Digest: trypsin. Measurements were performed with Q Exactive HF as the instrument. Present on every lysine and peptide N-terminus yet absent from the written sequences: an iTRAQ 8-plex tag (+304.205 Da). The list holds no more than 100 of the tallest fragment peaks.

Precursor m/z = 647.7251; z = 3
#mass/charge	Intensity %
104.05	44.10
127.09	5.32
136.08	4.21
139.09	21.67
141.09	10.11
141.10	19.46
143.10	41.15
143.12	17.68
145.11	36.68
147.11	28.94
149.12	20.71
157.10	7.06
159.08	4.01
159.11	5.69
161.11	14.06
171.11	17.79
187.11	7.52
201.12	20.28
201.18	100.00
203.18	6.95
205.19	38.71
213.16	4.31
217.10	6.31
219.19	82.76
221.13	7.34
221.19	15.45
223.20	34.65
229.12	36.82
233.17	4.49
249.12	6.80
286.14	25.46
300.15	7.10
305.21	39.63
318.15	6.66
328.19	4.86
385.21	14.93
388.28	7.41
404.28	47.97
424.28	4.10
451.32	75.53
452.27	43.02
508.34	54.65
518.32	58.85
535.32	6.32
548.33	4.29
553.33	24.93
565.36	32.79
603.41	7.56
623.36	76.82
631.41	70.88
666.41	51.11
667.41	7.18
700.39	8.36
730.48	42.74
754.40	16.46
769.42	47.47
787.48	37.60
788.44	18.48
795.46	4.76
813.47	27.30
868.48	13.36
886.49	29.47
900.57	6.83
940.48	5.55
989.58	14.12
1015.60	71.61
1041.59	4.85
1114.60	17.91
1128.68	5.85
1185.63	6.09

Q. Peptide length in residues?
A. The peptide is 12 residues long.

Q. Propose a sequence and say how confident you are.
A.
  VNLVGIDIFTNK (0.99)

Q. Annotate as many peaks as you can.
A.
y1	451.32
b7	1015.60
b3	631.41
b2	518.32
y3	666.41
b1	404.28
b4	730.48
tag ion	305.21
y2	565.36
y4	813.47
internal GID	286.14
a3	603.41
b6	900.57
b8	1128.68
y6	1041.59
y4-H2O	795.46
y2-NH3	548.33

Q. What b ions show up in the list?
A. b1, b2, b3, b4, b6, b7 and b8.

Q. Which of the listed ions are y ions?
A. y1, y2, y3, y4 and y6.